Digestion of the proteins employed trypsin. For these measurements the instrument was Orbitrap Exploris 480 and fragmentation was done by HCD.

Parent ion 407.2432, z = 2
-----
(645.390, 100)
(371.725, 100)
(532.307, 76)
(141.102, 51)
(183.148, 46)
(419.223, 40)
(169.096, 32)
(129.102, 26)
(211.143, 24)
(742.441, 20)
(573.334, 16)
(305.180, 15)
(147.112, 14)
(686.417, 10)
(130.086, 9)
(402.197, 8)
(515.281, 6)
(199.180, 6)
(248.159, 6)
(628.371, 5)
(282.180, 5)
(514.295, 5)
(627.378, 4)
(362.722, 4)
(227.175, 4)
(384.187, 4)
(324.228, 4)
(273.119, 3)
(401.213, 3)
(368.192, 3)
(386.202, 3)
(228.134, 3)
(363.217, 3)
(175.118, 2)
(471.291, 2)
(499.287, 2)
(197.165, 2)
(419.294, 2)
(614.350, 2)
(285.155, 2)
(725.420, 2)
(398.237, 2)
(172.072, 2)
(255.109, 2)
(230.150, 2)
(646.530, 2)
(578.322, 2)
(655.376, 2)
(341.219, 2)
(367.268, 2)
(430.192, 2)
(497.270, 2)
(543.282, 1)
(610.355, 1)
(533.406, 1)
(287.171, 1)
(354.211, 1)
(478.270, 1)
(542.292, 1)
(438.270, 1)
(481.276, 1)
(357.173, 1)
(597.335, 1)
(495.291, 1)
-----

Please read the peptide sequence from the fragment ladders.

The precursor at m/z 407.2432, charge 2+, has a neutral mass of 812.472 Da.

From a start of water plus a proton (19.018), the y ions read from the C-terminal end:
y1 147.112: +128.094 = K
y2 248.159: +101.047 = T
y3 305.180: +57.021 = G
y4 419.223: +114.043 = N
y5 532.307: +113.084 = L/I
y6 645.390: +113.083 = L/I
y7 742.441: +97.051 = P
Remainder from the last y ion to MH+: 71.04 = A

Reading the b ions from the N-terminus, with a proton (1.007) as the start:
b2 169.096: +168.089 = a mass that would fit A + P
b3 282.180: +113.084 = L/I

APLINGTK matches; calculated mass 812.476 Da. The mass differences alone cannot distinguish L from I.

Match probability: 0.99
Assignments: 129.10 = y1-H2O, 130.09 = y1-NH3, 141.10 = a2, 147.11 = y1, 169.10 = b2, 172.07 = internal NG, 183.15 = internal PL-CO, 199.18 = internal LI-CO, 211.14 = internal PL, 227.18 = internal LI, 228.13 = internal IN, 230.15 = y2-H2O, 248.16 = y2, 255.11 = internal NGT-H2O, 273.12 = internal NGT, 282.18 = b3, 285.16 = internal ING, 287.17 = y3-H2O, 305.18 = y3, 324.23 = internal PLI, 341.22 = internal LIN, 362.72 = y7-H2O^2, 371.73 = y7^2, 386.20 = internal INGT, 398.24 = prec-H2O^2, 401.21 = y4-H2O, 402.20 = y4-NH3, 419.22 = y4, 438.27 = internal PLIN, 495.29 = internal PLING, 514.30 = y5-H2O, 515.28 = y5-NH3, 532.31 = y5, 627.38 = y6-H2O, 645.39 = y6, 725.42 = y7-NH3, 742.44 = y7